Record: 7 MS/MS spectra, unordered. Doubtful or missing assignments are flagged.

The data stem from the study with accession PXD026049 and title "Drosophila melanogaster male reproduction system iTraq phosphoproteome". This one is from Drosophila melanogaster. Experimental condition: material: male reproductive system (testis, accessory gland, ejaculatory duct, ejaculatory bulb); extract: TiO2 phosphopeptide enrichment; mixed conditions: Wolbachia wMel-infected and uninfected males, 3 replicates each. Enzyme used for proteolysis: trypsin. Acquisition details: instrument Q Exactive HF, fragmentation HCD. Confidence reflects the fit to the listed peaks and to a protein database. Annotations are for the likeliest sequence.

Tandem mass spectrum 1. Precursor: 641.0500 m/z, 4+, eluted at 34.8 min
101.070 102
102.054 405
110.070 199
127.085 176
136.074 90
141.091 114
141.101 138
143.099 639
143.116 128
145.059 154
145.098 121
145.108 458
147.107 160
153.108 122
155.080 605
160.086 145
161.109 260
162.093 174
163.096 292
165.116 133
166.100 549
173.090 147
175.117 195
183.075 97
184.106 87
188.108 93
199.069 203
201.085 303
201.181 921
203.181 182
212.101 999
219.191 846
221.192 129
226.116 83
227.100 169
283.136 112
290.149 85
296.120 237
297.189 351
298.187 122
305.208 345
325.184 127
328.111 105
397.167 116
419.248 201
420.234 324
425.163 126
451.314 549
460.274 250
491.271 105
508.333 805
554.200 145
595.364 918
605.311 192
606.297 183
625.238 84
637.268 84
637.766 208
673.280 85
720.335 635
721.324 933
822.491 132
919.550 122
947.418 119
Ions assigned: 451.314 is y1, 508.333 is y2, 595.364 is y3, 298.187 is y3²⁺, 822.491 is y6, 919.550 is y7, 460.274 is y7²⁺, 419.248 is b1, 605.311 is b3, 720.335 is b4, 212.101 is internal PGG, 226.116 is internal APG, 283.136 is internal APGG, 325.184 is internal PGGL, 328.111 is internal DDP, 102.054 is imm E, 305.208 is intact tag
Hits: {"[+304.2054]-NADDPES[+79.9663]EEAEAPGGLSGK[+304.2054]": 0.90}
Chemical formula: C89[13C]14H166N27[15N]2O44P | Mass error: -3.2 ppm | Intensity explained: 35% | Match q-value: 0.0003

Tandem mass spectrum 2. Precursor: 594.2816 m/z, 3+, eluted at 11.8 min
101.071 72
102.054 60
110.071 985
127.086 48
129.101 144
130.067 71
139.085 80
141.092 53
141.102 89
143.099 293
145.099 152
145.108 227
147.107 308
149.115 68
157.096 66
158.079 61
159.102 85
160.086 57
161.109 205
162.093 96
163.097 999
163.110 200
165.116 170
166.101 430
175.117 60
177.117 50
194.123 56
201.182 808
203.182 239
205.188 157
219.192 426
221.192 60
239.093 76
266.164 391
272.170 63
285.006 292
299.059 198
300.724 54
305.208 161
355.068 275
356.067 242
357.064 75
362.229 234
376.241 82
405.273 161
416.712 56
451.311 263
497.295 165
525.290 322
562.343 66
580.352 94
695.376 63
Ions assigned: 451.311 is y1, 580.352 is y2, 695.376 is y3, 362.229 is b1, 525.290 is b2, 562.343 is y2-H2O, 497.295 is a2, 101.071 is imm Q, 102.054 is imm E, 110.071 is imm H, 305.208 is intact tag
Hits: {"[+304.2054]-GYHS[+79.9663]EQDEK[+304.2054]": 0.95}
Chemical formula: C59[13C]14H114N19[15N]2O28P | Mass error: -3.4 ppm | Intensity explained: 24% | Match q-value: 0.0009

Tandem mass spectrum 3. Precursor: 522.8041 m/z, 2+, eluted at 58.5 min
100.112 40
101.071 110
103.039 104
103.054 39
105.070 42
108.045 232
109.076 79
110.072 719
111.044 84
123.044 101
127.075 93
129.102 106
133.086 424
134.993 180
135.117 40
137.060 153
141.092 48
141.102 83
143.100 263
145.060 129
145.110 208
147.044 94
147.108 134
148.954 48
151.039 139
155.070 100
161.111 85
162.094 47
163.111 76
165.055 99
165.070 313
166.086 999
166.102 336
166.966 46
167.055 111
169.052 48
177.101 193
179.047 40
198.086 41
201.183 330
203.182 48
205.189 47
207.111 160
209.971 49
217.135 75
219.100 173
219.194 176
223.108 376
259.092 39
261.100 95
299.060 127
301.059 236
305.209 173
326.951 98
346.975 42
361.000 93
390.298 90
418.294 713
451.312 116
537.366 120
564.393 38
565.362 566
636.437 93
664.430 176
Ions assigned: 166.086 is y1, 223.108 is y2, 418.294 is b1, 565.362 is b2, 664.430 is b3, 390.298 is a1, 537.366 is a2, 636.437 is a3, 305.209 is intact tag
Hits: {"[+304.2054]-IFVASGF": 0.95}
Chemical formula: C44[13C]7H77N10[15N]O12 | Mass error: -2.1 ppm | Intensity explained: 32% | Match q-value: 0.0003

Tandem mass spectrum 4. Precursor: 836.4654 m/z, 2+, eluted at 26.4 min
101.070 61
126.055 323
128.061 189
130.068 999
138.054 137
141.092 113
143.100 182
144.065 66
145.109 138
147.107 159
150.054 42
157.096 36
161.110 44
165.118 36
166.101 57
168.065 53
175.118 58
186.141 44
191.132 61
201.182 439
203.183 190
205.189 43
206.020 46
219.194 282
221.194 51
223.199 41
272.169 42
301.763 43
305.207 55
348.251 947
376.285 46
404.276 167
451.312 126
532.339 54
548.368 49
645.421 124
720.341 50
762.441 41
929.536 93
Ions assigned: 451.312 is y1, 548.368 is y2, 645.421 is y3, 404.276 is b1, 532.339 is b2, 929.536 is b6-H3PO4, 376.285 is a1, 101.070 is imm Q
Hits: {"[+304.2054]-VQTQVS[+79.9663]PPK[+304.2054]": 0.80, "[+304.2054]-VQT[+79.9663]QVSPPK[+304.2054]": 0.10}
Too few site-determining ions to place the modification firmly.

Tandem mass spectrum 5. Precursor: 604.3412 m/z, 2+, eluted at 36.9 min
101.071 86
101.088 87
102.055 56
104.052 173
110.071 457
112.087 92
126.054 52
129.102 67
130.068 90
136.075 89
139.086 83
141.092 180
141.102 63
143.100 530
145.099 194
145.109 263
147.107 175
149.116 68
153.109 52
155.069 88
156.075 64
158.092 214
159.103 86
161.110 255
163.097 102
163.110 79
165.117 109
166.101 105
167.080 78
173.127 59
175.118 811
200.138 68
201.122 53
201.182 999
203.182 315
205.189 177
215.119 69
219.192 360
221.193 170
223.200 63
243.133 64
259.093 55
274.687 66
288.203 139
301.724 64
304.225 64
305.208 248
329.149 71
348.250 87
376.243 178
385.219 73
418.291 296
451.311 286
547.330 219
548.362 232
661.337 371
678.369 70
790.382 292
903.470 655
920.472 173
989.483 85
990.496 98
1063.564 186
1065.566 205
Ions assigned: 175.118 is y1, 288.203 is y2, 661.337 is y5, 790.382 is y6, 418.291 is b1, 547.330 is b2, 678.369 is b3, 920.472 is b5, 158.092 is y1-NH3, 385.219 is y3-NH3, 903.470 is b5-NH3, 101.071 is imm Q, 102.055 is imm E, 104.052 is imm M, 112.087 is imm R-NH3, 305.208 is intact tag
Hits: {"[+304.2054]-LEMQNIR": 0.98}
Chemical formula: C44[13C]7H90N15[15N]O15S | Mass error: -1.6 ppm | Intensity explained: 35% | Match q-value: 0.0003

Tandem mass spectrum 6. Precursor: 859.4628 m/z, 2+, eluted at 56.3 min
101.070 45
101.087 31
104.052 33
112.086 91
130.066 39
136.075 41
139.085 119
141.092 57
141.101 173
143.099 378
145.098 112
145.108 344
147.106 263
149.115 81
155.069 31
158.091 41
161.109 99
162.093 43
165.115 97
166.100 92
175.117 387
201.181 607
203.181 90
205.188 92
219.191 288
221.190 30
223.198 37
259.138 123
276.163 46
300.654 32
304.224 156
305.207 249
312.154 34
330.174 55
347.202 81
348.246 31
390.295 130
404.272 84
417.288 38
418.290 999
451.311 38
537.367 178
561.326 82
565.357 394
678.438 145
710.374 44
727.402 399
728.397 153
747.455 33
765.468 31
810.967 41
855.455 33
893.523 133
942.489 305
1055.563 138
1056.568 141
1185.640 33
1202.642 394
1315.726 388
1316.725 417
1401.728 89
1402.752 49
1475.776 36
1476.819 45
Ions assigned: 175.117 is y1, 276.163 is y2, 347.202 is y3, 561.326 is y5, 418.290 is b1, 565.357 is b2, 678.438 is b3, 765.468 is b4, 893.523 is b5, 158.091 is y1-NH3, 259.138 is y2-NH3, 330.174 is y3-NH3, 727.402 is y7-H3PO4, 855.455 is y8-H3PO4, 942.489 is y9-H3PO4, 1055.563 is y10-H3PO4, 1202.642 is y11-H3PO4, 747.455 is b4-H2O, 390.295 is a1, 537.367 is a2, 101.070 is imm Q, 112.086 is imm R-NH3, 305.207 is intact tag, 1056.568 is y10-H3PO4 13C
Hits: {"[+304.2054]-LFISQPS[+79.9663]TLATR": 0.98}
Chemical formula: C67[13C]7H125N19[15N]O24P | Mass error: -0.5 ppm | Intensity explained: 49% | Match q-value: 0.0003

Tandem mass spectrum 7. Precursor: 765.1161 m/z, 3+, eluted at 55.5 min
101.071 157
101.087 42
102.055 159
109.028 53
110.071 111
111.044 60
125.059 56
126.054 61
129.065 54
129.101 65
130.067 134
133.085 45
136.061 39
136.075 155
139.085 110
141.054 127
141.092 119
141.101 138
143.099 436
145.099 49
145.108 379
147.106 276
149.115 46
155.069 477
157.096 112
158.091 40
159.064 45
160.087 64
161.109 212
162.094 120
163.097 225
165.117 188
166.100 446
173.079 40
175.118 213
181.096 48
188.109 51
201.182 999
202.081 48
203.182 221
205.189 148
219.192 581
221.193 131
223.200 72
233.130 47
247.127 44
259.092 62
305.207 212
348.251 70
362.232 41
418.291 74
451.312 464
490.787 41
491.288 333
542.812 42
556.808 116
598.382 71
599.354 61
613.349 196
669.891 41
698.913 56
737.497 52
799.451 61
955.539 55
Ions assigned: 451.312 is y1, 598.382 is y2, 799.451 is y4, 955.539 is y6, 737.497 is b1, 491.288 is b3²⁺, 556.808 is b4²⁺, 613.349 is b5²⁺, 669.891 is b6²⁺, 102.055 is imm E, 305.207 is intact tag
Hits: {"[+304.2054]-K[+304.2054]EDMLLGVSNFK[+304.2054]": 0.90}
Chemical formula: C82[13C]21H173N24[15N]3O28S | Mass error: -0.7 ppm | Intensity explained: 19% | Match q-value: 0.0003